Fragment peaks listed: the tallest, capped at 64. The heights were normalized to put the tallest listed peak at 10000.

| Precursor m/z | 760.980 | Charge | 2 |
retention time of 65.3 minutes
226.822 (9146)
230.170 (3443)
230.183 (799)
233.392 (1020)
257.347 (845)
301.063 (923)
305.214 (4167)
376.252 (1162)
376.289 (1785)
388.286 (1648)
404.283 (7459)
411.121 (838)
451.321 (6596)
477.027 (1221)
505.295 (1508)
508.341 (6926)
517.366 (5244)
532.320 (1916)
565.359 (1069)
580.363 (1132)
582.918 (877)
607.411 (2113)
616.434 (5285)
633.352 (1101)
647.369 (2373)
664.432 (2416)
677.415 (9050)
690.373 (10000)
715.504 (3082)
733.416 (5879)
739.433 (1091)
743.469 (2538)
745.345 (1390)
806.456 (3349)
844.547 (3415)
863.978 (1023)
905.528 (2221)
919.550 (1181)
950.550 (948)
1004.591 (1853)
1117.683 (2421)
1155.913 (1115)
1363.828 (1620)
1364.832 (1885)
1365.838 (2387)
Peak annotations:
m/z 305.214: whole tag
m/z 376.289: a1
m/z 404.283: b1
m/z 451.321: y1
m/z 517.366: b2
m/z 580.363: y2
m/z 616.434: b3
m/z 677.415: y3
m/z 715.504: b4
m/z 806.456: y4
m/z 844.547: b5
m/z 905.528: y5
m/z 1004.591: y6
m/z 1117.683: y7
Match: [TMTpro]-VIVVEPEK[TMTpro]
Reliability: high
PTMs: a TMTpro tag on the N-terminus and a TMTpro tag on K8
Formula: C58[13C]14H123N11[15N]4O19
Backbone bonds with an ion: 7 of 7
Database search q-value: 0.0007
Precursor neutral mass: 1519.945 Da

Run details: Peptides were produced with trypsin as the protease. Analysis was carried out on Orbitrap Fusion Lumos.